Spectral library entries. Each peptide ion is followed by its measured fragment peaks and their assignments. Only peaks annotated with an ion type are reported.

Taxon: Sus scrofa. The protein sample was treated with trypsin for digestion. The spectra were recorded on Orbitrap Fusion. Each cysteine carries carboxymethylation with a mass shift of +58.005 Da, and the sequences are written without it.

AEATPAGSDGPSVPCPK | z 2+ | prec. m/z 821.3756
169.096;7.6 "internal PA"
173.091;18.1 "a2+"
201.086;29.8 "b2+"
244.164;22.6 "y2+"
272.123;28.9 "b3+"
355.158;8.3 "b4-H2O+"
373.172;25.9 "b4+"
428.175;11.0 "internal PAGSD"
502.232;54.7 "y4+"
626.293;8.8 "y13-H2O++"
635.293;86.4 "y13++"
685.820;10.6 "y14++"
712.327;13.0 "y15-H2O++"
768.357;7.6 "y7-NH3+"
800.339;8.8 "b9+"
812.368;16.9 "parent-H2O++"
842.406;28.5 "y8+"
957.436;10.2 "y9+"
1044.459;8.8 "y10+"
1101.493;29.1 "y11+"
1122.509;7.4 "b13-H2O+"
1172.521;15.4 "y12+"
1251.574;7.8 "y13-H2O+"
1269.575;100.0 "y13+"
Probability correct: 0.99

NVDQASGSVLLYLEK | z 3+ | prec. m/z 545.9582
136.075;23.2 "imm(Y)"
147.113;16.1 "y1+"
186.123;50.5 "a2+"
214.118;14.5 "b2+"
258.144;15.0 "y2-H2O+"
276.156;11.2 "y2+"
315.130;11.0 "internal DQA"
389.239;21.1 "y3+"
390.239;24.9 "internal LLY"
406.200;10.7 "internal YLE"
457.201;13.7 "b4+"
528.239;21.7 "b5+"
552.304;78.2 "y4+"
665.384;74.9 "y5+"
741.316;26.7 "b8-H2O+"
759.331;15.9 "b8+"
778.470;100.0 "y6+"
858.391;13.3 "b9+"
877.536;23.4 "y7+"
1021.595;13.9 "y9+"
1162.646;11.2 "y11-NH3+"
1179.661;15.1 "y11+"
Probability correct: 0.99

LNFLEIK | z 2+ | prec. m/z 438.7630
120.081;40.3 "imm(F)"
129.102;27.7 "y1-H2O+"
130.086;27.1 "y1-NH3+"
147.113;67.1 "y1+"
200.139;20.1 "a2+"
211.107;48.4 "b2-NH3+"
228.134;80.7 "b2+"
260.197;100.0 "y2+"
358.177;19.0 "b3-NH3+"
371.231;48.9 "y3-H2O+"
375.204;41.2 "b3+"
389.240;40.0 "y3+"
390.203;67.3 "internal FLE"
502.324;56.0 "y4+"
504.247;34.8 "internal NFLE"
617.335;11.0 "b5+"
649.394;96.9 "y5+"
746.408;45.1 "y6-NH3+"
763.435;87.7 "y6+"
Probability correct: 0.99

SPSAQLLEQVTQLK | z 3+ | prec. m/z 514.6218
130.086;35.7 "y1-NH3+"
147.114;55.5 "y1+"
260.198;43.5 "y2+"
471.223;47.6 "b5+"
489.300;100.0 "y4+"
556.313;26.2 "a6+"
566.295;39.0 "b6-H2O+"
584.309;82.6 "b6+"
588.377;54.2 "y5+"
697.386;26.6 "b7+"
716.436;60.9 "y6+"
826.427;24.1 "b8+"
827.473;32.1 "y7-H2O+"
845.481;69.2 "y7+"
Probability correct: 0.99